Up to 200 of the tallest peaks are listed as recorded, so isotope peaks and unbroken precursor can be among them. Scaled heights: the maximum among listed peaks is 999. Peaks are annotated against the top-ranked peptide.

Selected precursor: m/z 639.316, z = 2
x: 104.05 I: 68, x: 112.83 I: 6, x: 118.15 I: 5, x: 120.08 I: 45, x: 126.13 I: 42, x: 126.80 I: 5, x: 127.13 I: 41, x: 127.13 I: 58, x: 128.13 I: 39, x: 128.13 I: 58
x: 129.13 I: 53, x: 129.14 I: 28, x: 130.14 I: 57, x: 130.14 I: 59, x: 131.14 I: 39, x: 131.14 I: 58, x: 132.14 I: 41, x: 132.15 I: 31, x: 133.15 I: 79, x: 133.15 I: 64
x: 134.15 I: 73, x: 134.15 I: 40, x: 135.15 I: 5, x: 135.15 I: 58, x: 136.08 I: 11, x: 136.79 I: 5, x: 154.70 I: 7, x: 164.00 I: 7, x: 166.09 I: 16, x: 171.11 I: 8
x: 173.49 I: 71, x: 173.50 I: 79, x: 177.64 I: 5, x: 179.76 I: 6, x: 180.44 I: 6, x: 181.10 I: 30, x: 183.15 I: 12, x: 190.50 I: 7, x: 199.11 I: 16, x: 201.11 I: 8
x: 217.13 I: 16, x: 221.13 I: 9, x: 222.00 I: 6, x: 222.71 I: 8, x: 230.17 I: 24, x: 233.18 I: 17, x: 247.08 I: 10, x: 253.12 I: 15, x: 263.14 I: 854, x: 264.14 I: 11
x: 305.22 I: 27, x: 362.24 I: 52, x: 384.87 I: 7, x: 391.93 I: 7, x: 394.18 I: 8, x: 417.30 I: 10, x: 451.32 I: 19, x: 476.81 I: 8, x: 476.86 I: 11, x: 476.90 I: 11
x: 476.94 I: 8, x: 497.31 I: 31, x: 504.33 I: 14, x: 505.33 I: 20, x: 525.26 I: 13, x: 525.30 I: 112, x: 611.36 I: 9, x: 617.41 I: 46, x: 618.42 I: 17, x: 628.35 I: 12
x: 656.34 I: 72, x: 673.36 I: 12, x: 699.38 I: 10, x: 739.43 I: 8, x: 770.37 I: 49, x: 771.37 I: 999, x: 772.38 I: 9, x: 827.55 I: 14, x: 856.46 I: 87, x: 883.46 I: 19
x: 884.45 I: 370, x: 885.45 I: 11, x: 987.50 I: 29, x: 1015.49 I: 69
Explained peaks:
y1: 166.09
y2: 263.14
y3: 394.18
b1: 362.24
b2: 525.30
b3: 656.34
b4: 771.37
b5: 884.45
b6: 1015.49
a2: 497.31
a3: 628.35
a5: 856.46
a6: 987.50
internal-MD: 247.08
imm(M): 104.05
imm(F): 120.08
imm(Y): 136.08
tag ion: 305.22
reporter ion: 126.13
reporter ion: 127.13
reporter ion: 127.13
reporter ion: 128.13
reporter ion: 128.13
reporter ion: 129.13
reporter ion: 129.14
reporter ion: 130.14
reporter ion: 130.14
reporter ion: 131.14
reporter ion: 131.14
reporter ion: 132.14
reporter ion: 132.15
reporter ion: 133.15
reporter ion: 133.15
reporter ion: 134.15
reporter ion: 134.15
reporter ion: 135.15
reporter ion: 135.15
y2 iso1: 264.14
b4 iso1: 772.38
b5 iso1: 885.45
Best hit: [+304.2071]-GYMDLMPF - 99%
Elemental formula: C53[13C]7H89N9[15N]2O15S2
Protein's organism: Mus musculus
Observed mass: 1276.617 Da
Order taken from the database: none

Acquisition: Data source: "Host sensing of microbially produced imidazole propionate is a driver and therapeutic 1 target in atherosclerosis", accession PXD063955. Sample species: Mus musculus. Digest: trypsin. The spectra come from Orbitrap Fusion, and fragmentation was by HCD.